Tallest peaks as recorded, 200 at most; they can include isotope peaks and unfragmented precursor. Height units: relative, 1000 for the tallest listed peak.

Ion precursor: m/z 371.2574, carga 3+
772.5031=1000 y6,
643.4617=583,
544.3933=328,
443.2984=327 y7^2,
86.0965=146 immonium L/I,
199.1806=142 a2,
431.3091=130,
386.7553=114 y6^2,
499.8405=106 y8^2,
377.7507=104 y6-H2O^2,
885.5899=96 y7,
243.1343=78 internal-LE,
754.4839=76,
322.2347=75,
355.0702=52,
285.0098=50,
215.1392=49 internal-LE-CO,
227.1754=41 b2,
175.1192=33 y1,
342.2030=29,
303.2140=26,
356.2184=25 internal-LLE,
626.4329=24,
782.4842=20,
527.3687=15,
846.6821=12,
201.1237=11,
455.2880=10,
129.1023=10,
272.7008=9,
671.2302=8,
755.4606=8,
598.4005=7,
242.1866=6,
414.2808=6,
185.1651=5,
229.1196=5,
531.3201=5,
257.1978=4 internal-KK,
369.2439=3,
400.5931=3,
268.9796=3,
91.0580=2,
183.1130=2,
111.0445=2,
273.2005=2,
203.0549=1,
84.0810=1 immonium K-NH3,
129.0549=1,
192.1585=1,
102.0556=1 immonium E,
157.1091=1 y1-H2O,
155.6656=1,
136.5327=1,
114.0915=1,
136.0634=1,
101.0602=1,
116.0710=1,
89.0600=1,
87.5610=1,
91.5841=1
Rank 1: LILLEKKVR
Certainty: fair, 65%
Runners-up: LILELKKVR - speculative, 35%
The order of two neighbouring residues is in doubt.

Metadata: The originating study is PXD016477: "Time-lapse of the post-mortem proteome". The sample was obtained from Mus musculus. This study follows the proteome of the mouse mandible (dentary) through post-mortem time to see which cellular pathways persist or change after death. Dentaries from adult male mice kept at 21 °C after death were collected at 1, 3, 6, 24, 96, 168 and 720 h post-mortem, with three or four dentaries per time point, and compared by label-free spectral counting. Dentaries cleaned, crushed, HCl-demineralised; pellet resuspended in ammonium bicarbonate/DTT/urea, trypsin digested; nano-LC C18 120 min gradient on Q Exactive, DDA top-10, label-free spectral counting. Protein digestion was performed with trypsin. The experiment used Q Exactive as its mass spectrometer.